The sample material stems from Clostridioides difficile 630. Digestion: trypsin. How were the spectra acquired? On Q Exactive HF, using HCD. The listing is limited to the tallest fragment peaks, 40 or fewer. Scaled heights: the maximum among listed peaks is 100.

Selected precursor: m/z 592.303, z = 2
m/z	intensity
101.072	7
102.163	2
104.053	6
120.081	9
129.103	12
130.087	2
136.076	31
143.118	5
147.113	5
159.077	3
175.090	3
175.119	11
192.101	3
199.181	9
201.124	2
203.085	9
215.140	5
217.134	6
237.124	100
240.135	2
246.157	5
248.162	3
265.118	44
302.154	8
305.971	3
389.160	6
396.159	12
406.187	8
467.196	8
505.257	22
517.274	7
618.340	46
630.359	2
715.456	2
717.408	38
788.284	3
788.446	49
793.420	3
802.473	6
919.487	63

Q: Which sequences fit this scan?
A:
* TYMAVIVC[Carbamidomethyl]AR - 99%

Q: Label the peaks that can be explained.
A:
- M immonium, 104.053
- Y immonium, 136.076
- internal-MA-CO, 175.090
- y1, 175.119
- internal-MA, 203.085
- a2, 237.124
- y2, 246.157
- b2, 265.118
- internal-MAV, 302.154
- y3-NH3, 389.160
- b3, 396.159
- y3, 406.187
- b4, 467.196
- y4, 505.257
- y5, 618.340
- y6, 717.408
- y7, 788.446
- y8, 919.487

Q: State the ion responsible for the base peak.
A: The ion a2 gives the peak at m/z 237.124; it corresponds to the first 2 residues (TY), charge 1+, minus CO.

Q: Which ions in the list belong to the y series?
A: y1, y2, y3, y4, y5, y6, y7 and y8.

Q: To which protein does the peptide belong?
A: (R)-2-hydroxyisocaproyl-CoA dehydratase alpha subunit (hadB, Q5U924), residues 216 to 225 (other genes whose proteins hold it: 2).